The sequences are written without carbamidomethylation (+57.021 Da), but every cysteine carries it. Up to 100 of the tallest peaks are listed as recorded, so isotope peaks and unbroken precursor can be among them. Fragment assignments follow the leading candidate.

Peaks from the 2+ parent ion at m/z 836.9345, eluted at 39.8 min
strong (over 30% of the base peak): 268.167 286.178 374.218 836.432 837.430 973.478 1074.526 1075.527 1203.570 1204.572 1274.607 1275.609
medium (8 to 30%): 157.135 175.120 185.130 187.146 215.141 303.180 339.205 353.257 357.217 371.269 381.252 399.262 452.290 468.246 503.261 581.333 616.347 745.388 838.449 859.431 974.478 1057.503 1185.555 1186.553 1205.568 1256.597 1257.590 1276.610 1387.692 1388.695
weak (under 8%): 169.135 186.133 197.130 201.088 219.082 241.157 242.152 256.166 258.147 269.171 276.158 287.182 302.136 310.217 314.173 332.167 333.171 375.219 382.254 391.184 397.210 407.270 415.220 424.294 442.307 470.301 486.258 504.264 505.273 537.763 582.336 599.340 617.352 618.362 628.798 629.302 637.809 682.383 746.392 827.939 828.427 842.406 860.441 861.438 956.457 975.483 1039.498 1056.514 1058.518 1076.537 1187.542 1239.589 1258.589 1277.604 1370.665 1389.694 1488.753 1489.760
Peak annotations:
a2: 157.135
y1: 175.120
b2: 185.130
b2 M+1: 186.133
internal LT-CO: 187.146
internal LT-H2O: 197.130
internal AE: 201.088
internal LT: 215.141
b3-H2O: 268.167
b3-H2O M+1: 269.171
b3: 286.178
b3 M+1: 287.182
internal AET: 302.136
y2: 303.180
internal IAE: 314.173
a4: 371.269
y3: 374.218
y3 M+1: 375.219
b4-H2O: 381.252
b4-H2O M+1: 382.254
b4: 399.262
internal TIAE: 415.220
a5: 442.307
b5-H2O: 452.290
b5: 470.301
y4: 503.261
y4 M+1: 504.264
y9^2: 537.763
b6-H2O: 581.333
b6-H2O M+1: 582.336
b6: 599.340
y5: 616.347
y5 M+1: 617.352
y11-H2O^2: 628.798
y11-H2O^2 M+1: 629.302
y11^2: 637.809
b7-H2O: 682.383
y6: 745.388
y6 M+1: 746.392
precursor-NH3^2: 828.427
y7-NH3: 842.406
y7: 859.431
y7 M+1: 860.441
y7 M+2: 861.438
y8-NH3: 956.457
y8: 973.478
y8 M+1: 974.478
y8 M+2: 975.483
y9-H2O: 1056.514
y9: 1074.526
y9 M+1: 1075.527
y9 M+2: 1076.537
y10-H2O: 1185.555
y10-NH3: 1186.553
y10: 1203.570
y10 M+1: 1204.572
y10 M+2: 1205.568
y11-H2O: 1256.597
y11-NH3: 1257.590
y11-NH3 M+1: 1258.589
y11: 1274.607
y11 M+1: 1275.609
y11 M+2: 1276.610
y11 M+3: 1277.604
y12: 1387.692
y12 M+1: 1388.695
y12 M+2: 1389.694
y13: 1488.753
y13 M+1: 1489.760
Top candidate: ALTIAETNNELEAQR
Confidence: 99%
Next best: n/a
PTMs: none | Precursor mass error: +7.0 ppm | Intensity explained: 82% | Cleavages seen: 13 of 14 | From protein: Tektin-2 (TEKT2, Q9UIF3) | Protein positions: 244-258 | Observed mass: 1671.854 Da | Order taken from the database: A1-L2

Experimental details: Species: Homo sapiens. Fragmentation used: HCD.